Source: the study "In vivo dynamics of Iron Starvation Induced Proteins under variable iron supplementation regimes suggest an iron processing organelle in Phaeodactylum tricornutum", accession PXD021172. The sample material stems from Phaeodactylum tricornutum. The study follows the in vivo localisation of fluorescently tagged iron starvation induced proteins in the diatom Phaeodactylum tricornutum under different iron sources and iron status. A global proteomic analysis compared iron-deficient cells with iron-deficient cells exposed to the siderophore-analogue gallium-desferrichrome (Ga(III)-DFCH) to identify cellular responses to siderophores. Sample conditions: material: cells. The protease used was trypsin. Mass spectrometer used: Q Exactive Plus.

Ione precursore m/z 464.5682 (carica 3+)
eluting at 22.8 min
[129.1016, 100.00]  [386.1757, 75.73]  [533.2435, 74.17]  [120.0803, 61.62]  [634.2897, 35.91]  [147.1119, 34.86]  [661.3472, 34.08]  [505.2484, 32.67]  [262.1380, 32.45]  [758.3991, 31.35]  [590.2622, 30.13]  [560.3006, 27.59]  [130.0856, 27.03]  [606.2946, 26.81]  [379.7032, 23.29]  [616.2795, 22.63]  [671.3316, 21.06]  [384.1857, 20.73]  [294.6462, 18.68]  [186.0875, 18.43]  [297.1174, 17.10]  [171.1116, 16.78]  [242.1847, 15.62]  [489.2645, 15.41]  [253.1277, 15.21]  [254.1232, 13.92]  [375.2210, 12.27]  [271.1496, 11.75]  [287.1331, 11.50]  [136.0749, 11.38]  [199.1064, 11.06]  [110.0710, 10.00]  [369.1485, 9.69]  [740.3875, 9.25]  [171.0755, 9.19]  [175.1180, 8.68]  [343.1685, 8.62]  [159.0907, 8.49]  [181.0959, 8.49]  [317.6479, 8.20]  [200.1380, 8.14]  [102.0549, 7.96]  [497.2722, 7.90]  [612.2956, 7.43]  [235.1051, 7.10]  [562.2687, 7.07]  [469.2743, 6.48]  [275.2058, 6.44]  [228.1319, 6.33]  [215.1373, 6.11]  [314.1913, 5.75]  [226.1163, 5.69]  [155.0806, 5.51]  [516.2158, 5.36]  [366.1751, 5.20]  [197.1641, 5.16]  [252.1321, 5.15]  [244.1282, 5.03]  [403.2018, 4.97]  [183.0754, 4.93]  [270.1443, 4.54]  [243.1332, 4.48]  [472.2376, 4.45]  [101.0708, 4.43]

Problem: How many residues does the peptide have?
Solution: The peptide is 12 residues long.

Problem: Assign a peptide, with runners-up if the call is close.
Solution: NRDFTPTANIDK [99%]

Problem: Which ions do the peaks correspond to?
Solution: immonium F at 120.0803, y1-H2O at 129.1016, y1-NH3 at 130.0856, y1 at 147.1119, internal-TP-CO at 171.1116, internal-TP-H2O at 181.0959, internal-AN at 186.0875, internal-TP at 199.1064, internal-NI-CO at 200.1380, internal-NI at 228.1319, y2-H2O at 244.1282, internal-PTA-H2O at 252.1321, b2-NH3 at 254.1232, y2 at 262.1380, internal-PTA at 270.1443, b2 at 271.1496, internal-TAN at 287.1331, b5 2+ at 317.6479, b6 2+ at 366.1751, b3-NH3 at 369.1485, y3 at 375.2210, y7 2+ at 379.7032, internal-PTAN at 384.1857, b3 at 386.1757, y4-NH3 at 472.2376, y4 at 489.2645, internal-PTANI at 497.2722, a4 at 505.2484, b4-NH3 at 516.2158, b4 at 533.2435, y5 at 560.3006, a5 at 606.2946, internal-PTANID at 612.2956, b5-H2O at 616.2795, b5 at 634.2897, y6 at 661.3472, y7-H2O at 740.3875, y7 at 758.3991

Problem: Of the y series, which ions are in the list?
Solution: y1, y2, y3, y4, y5, y6 and y7.

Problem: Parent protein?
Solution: Large ribosomal subunit protein uL15/eL18 domain-containing protein (PTTT1_LOCUS5168, A0A8J9WZ82), residues 66 to 77.

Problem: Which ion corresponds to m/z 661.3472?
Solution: Peak at m/z 661.3472, assigned y6: the last 6 residues (TANIDK), charge 1+.